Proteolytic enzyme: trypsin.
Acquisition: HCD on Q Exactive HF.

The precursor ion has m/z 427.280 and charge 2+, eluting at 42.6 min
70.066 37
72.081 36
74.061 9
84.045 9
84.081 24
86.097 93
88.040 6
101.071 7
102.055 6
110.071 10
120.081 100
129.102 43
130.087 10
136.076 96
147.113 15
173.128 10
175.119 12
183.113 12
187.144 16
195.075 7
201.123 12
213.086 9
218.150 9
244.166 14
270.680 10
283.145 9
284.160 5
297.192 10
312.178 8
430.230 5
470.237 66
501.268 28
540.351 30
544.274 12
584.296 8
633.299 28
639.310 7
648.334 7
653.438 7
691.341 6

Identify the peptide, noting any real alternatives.
VTLPAKPK - very strong

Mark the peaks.
147.113 = y1, 244.166 = y2, 540.351 = y5, 270.680 = y5^2+, 653.438 = y6, 201.123 = b2, 129.102 = y1-18, 130.087 = y1-17, 183.113 = b2-18, 173.128 = a2, 297.192 = internal-PAK, 70.066 = immonium P, 72.081 = immonium V, 74.061 = immonium T, 84.081 = immonium K-17, 86.097 = immonium L/I

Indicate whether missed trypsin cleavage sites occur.
Zero missed sites.